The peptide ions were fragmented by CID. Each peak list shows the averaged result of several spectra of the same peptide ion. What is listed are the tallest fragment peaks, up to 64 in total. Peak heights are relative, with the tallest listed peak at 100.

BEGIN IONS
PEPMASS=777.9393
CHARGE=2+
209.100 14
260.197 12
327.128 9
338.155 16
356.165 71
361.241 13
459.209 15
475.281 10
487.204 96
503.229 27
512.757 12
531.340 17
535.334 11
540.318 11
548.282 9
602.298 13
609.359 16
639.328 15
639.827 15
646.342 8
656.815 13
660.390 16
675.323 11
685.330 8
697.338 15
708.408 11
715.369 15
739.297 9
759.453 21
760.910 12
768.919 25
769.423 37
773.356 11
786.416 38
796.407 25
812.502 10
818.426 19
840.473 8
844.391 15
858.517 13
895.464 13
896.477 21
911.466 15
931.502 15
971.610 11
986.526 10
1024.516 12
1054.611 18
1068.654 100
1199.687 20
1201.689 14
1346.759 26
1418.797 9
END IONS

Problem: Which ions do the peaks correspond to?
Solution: {"209.10": "b2", "260.20": "y2", "338.16": "b3-H2O", "356.17": "b3", "361.24": "y3", "459.21": "a4", "487.20": "b4", "512.76": "b9++", "531.34": "y5", "548.28": "b10++", "609.36": "int. PIVVEA", "639.33": "b12-H2O++", "639.83": "b12-H2O++ isotope", "660.39": "y6", "697.34": "b6", "759.45": "y7", "768.92": "prec-H2O++", "769.42": "prec-NH3++", "796.41": "b7", "858.52": "y8", "895.46": "b8", "971.61": "y9", "1024.52": "b9", "1068.65": "y10", "1199.69": "y11", "1346.76": "y12"}

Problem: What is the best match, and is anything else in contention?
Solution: HAFMPIVVEAVTLK
Assignment confidence: 0.99
Next best: -

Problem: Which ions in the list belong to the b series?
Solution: b2, b3, b4, b6, b7, b8, b9 and b10.

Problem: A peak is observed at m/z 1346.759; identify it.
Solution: m/z 1346.759 corresponds to y12, i.e. the last 12 residues (FMPIVVEAVTLK), charge 1+.